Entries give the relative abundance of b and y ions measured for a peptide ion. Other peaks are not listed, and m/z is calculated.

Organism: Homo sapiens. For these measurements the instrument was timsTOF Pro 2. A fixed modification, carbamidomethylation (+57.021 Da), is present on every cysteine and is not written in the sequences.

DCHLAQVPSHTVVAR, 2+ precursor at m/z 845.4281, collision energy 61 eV
725.304/71 (b6)
824.372/59 (b7)
866.484/93 (y8)
965.553/100 (y9)
1093.611/53 (y10)
1164.648/51 (y11)
1277.732/30 (y12)
1414.791/46 (y13)

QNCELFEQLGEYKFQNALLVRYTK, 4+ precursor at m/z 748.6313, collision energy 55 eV
243.109/27 (b2)
248.160/54 (y2)
403.139/72 (b3)
411.224/40 (y3)
532.182/29 (b4)
567.325/40 (y4)
603.354/47 (y10++)
645.266/54 (b5)
666.393/52 (y5)
676.888/71 (y11++)
740.935/46 (y12++)
779.477/100 (y6)
792.334/63 (b6)
820.375/43 (b13++)
886.988/61 (y14++)
892.561/76 (y7)
915.499/45 (y15++)
921.377/64 (b7)
963.599/98 (y8)
972.041/20 (y16++)
1049.436/34 (b8)
1077.641/90 (y9)
1162.520/41 (b9)
1205.700/59 (y10)
1219.541/50 (b10)
1352.769/9 (y11)
1480.863/17 (y12)
1643.927/34 (y13)
1772.969/57 (y14)
1786.811/28 (b14)
1829.991/38 (y15)
1943.075/15 (y16)

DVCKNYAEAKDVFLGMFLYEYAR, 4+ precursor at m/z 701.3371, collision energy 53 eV
409.219/24 (y3)
481.243/46 (y7++)
538.262/42 (y4)
617.271/34 (b5)
647.790/27 (b11++)
697.324/32 (b12++)
701.325/100 (y5)
780.334/11 (b6)
814.409/41 (y6)
827.401/35 (b14++)
851.372/55 (b7)
961.478/26 (y7)
976.485/23 (y16++)
1051.508/28 (b18++)
1150.556/21 (y19++)
1393.642/22 (b12)

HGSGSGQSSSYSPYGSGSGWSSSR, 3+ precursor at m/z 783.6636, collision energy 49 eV
436.215/39 (y4)
484.215/23 (y10++)
611.253/5 (b7)
657.789/32 (y13++)
679.316/41 (y6)
698.285/15 (b8)
739.321/17 (y14++)
766.348/23 (y7)
785.317/9 (b9)
792.321/14 (b17++)
823.369/25 (y8)
826.353/25 (y16++)
872.349/17 (b10)
910.401/82 (y9)
967.423/100 (y10)
1035.413/35 (b11)
1122.445/53 (b12)
1130.486/30 (y11)
1227.539/22 (y12)
1314.571/24 (y13)
1382.561/22 (b14)
1439.582/18 (b15)
1477.634/31 (y14)
1564.666/5 (y15)

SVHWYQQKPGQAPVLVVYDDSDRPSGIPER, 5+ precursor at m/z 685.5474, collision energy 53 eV
304.162/100 (y2)
606.301/34 (b10++)
658.352/39 (y6)
673.309/41 (b5)
753.845/42 (y13++)
754.376/72 (b13++)
755.405/34 (y7)
801.368/50 (b6)
803.379/85 (y14++)
909.455/40 (y16++)
929.426/30 (b7)
1154.574/20 (b9)

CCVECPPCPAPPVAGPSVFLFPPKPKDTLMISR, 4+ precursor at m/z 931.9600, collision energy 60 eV
1247.698/47 (y23++)
1283.217/56 (y24++)
1285.730/63 (y11)
1381.652/59 (b25++)
1382.782/100 (y12)

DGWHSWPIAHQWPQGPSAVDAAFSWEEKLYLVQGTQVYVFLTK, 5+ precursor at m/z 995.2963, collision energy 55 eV
1155.641/30 (y10)
1271.588/60 (b23++)
1283.699/12 (y11)
1315.104/100 (b24++)
1315.597/54 (b11)

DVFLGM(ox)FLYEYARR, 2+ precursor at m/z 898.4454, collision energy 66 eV
362.171/27 (b3)
532.277/66 (b5)
565.320/58 (y4)
694.363/75 (y5)
857.426/64 (y6)
970.510/72 (y7)
1117.579/49 (y8)
1621.772/100 (b13)

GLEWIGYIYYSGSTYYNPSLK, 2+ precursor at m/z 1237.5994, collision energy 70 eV
300.155/64 (b3)
347.229/86 (y3)
444.282/37 (y4)
486.235/77 (b4)
558.325/44 (y5)
599.319/48 (b5)
656.340/8 (b6)
721.388/51 (y6)
819.404/41 (b7)
884.451/67 (y7)
932.488/29 (b8)
985.499/67 (y8)
1072.531/34 (y9)
1095.551/29 (b9)
1129.552/41 (y10)
1216.584/66 (y11)
1258.614/9 (b10)
1345.646/17 (b11)
1379.648/46 (y12)
1489.700/43 (b13)
1542.711/100 (y13)
1655.795/34 (y14)
1818.859/22 (y15)
1875.880/41 (y16)
1988.964/41 (y17)